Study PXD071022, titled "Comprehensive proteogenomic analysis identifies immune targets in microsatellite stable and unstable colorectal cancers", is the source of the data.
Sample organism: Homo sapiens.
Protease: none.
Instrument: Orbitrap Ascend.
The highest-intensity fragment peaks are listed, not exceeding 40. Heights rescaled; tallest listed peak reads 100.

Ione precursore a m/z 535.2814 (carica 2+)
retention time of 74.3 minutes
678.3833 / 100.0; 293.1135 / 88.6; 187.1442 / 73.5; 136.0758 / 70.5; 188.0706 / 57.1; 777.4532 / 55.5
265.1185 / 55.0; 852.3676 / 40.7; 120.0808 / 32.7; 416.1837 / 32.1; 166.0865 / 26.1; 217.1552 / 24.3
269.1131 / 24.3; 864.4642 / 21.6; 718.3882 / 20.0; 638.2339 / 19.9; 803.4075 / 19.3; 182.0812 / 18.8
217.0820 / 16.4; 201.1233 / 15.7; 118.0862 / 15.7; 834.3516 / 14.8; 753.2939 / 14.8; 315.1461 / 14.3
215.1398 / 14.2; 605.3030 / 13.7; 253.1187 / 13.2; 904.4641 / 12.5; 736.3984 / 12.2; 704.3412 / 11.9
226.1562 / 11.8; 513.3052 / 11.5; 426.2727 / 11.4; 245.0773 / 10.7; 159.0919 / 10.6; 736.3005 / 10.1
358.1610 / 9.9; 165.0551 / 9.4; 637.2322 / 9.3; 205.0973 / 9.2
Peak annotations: y1 +F 166.0865, y2 +S 253.1187, y6 678.3833, y7 +V 777.4532, b2 +YE 293.1135, a2 265.1185, internal TV 201.1233, internal PK 226.1562, internal VPKT 426.2727, internal PKTVS 513.3052, immonium F 120.0808, immonium Y 136.0758
Suggested sequence: YEVPKTVSF (high)
Modified residues: none; Formula: C51H76N10O15; Calculated monoisotopic mass: 1068.5492 Da; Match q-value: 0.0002; From protein: Ectonucleoside triphosphate diphosphohydrolase 4 (ENTPD4, Q9Y227); Position in protein: 281-289; Precursor neutral mass: 1068.548 Da